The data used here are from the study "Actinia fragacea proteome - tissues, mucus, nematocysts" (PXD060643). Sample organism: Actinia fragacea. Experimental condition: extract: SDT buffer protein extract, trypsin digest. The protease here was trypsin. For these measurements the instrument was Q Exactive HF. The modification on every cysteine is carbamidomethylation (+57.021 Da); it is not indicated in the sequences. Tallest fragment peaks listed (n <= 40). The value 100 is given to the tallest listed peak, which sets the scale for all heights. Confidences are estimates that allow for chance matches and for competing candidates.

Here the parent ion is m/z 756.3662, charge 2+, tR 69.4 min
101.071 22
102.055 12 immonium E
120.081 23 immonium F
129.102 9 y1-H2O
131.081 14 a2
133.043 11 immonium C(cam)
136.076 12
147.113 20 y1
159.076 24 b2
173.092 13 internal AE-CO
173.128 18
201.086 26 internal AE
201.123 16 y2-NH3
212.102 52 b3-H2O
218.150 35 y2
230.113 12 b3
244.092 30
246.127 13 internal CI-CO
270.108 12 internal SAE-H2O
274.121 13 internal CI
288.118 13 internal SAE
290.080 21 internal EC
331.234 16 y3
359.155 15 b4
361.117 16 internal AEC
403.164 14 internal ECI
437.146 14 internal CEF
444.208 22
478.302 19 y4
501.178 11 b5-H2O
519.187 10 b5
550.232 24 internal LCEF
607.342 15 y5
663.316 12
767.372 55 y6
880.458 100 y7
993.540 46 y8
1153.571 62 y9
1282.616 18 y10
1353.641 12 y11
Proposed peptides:
#1 ASAECILCEFIAK, confident
Molecular formula: C65H106N16O21S2 | Calculated mass: 1510.7160 Da | Precursor mass error: +1.2 ppm | Source protein: Prosaposin-like (LOC116298099, A0A6P8I3B0) | Precursor neutral mass: 1510.718 Da | Order not shown by the fragments: A1-S2